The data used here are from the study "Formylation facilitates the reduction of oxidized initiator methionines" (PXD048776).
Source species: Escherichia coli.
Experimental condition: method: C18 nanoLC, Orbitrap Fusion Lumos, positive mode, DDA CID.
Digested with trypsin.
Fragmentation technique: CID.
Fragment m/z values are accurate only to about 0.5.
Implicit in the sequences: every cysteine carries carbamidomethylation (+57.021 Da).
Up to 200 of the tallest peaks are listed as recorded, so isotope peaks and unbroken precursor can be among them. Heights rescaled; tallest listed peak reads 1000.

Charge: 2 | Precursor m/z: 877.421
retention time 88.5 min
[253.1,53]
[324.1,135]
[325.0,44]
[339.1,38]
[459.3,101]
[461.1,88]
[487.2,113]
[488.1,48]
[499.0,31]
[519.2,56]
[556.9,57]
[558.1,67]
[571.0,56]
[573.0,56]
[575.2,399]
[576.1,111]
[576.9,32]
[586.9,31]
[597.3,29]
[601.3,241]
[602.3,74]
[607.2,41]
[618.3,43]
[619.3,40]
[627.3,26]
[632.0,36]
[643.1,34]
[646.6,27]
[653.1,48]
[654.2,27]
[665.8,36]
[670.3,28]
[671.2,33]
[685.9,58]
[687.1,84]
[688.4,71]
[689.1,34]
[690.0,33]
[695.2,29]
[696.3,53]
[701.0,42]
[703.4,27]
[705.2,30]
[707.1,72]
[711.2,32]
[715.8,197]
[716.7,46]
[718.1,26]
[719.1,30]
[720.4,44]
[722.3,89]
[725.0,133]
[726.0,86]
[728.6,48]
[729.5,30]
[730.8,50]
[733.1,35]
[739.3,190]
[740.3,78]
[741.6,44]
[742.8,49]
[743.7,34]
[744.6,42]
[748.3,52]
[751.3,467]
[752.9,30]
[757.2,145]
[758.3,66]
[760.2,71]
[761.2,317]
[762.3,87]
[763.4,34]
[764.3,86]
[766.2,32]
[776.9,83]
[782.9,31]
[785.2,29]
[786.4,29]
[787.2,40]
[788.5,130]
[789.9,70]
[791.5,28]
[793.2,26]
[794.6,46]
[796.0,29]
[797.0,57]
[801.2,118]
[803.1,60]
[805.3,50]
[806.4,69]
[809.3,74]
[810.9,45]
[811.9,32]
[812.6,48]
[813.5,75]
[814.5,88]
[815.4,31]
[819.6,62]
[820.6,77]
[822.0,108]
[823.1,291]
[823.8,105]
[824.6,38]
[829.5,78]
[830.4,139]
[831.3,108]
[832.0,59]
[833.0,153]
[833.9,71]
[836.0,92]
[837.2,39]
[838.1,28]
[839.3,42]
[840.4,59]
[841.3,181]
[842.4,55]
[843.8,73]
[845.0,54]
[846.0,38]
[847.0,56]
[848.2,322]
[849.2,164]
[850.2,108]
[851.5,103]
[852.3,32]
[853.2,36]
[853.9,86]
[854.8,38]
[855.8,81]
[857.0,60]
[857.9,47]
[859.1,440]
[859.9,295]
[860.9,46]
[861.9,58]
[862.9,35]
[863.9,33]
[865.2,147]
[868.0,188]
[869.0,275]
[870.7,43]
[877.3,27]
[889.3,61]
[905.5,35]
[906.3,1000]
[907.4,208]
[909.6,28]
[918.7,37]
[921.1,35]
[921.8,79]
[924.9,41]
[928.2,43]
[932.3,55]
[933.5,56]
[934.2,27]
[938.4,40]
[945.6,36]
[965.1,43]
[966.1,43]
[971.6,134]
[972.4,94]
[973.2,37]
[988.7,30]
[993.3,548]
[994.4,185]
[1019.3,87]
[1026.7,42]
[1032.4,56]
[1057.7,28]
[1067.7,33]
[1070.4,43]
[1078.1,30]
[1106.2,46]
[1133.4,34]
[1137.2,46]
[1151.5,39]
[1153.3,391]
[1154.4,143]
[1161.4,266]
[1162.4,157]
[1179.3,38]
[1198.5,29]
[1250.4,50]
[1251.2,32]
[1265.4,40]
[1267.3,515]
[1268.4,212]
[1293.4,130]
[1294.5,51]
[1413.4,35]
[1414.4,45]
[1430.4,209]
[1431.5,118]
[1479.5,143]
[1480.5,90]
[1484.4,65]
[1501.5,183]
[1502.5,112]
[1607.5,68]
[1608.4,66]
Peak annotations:
- b2, 253.1
- b3, 324.1
- y3, 461.1
- b4, 487.2
- b4 isotope, 488.1
- y4-NH3, 558.1
- y4, 575.2
- y4 isotope, 576.1
- b5, 601.3
- b5 isotope, 602.3
- y5-NH3, 705.2
- y11 2+, 715.8
- y5, 722.3
- y12 2+, 751.3
- b6, 761.2
- b6 isotope, 762.3
- y6, 809.3
- b7, 848.2
- b7 isotope, 849.2
- y7-NH3, 889.3
- y7, 906.3
- y7 isotope, 907.4
- y8, 993.3
- y8 isotope, 994.4
- b9, 1032.4
- y9, 1153.3
- y9 isotope, 1154.4
- b10-H2O, 1161.4
- b10, 1179.3
- y10-NH3, 1250.4
- y10-NH3 isotope, 1251.2
- y10, 1267.3
- y10 isotope, 1268.4
- b11, 1293.4
- b11 isotope, 1294.5
- y11, 1430.4
- y11 isotope, 1431.5
- b12, 1479.5
- b12 isotope, 1480.5
- y12, 1501.5
- y12 isotope, 1502.5
- b13, 1607.5
- b13 isotope, 1608.4
Candidate: [+26.0157]-LLAYNCSPSFNWQK
Match confidence: 0.80